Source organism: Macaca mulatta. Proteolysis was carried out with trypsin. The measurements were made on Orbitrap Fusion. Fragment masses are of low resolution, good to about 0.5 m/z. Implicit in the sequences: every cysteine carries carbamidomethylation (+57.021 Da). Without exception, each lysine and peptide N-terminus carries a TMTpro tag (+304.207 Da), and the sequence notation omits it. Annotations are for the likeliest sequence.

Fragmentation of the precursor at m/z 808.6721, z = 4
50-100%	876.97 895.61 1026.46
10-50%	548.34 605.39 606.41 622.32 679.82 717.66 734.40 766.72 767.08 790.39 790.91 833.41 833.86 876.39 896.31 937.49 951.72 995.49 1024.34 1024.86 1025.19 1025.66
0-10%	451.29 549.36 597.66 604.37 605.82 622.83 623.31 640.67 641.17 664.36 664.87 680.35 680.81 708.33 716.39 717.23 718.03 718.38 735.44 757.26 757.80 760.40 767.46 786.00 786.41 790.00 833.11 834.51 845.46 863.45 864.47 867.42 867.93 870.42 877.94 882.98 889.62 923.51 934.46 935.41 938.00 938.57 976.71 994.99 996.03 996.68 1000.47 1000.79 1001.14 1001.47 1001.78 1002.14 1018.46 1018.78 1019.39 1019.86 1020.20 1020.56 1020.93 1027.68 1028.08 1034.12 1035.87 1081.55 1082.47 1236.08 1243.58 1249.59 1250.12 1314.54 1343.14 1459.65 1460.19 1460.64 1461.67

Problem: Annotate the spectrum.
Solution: y1 +K 451.29 | y2 +P 548.34 | y3 +G 605.39 | y4 +E 734.40 | y5 +E 863.45 | y6 +A 934.46 | y7 +F 1081.55 | y11²⁺ 937.49 | y12²⁺ +D 995.49 | b5 1243.58 | b5²⁺ 622.32 | b6²⁺ +D 679.82 | b7²⁺ +K 896.31 | b11³⁺ 767.08 | b12³⁺ +A 790.39 | b13³⁺ +E 833.86 | b14³⁺ +E 876.39 | b15³⁺ +G 895.61 | y4-H2O 716.39 | y5-H2O 845.46 | b8-H2O²⁺ 951.72 | y2 13C 549.36 | y4-H2O 13C 717.23 | y4 13C 735.44 | y5 13C 864.47 | y6 13C 935.41 | y7 13C 1082.47

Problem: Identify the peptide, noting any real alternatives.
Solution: CCKADDKEACFAEEGPK (near certain, 99%)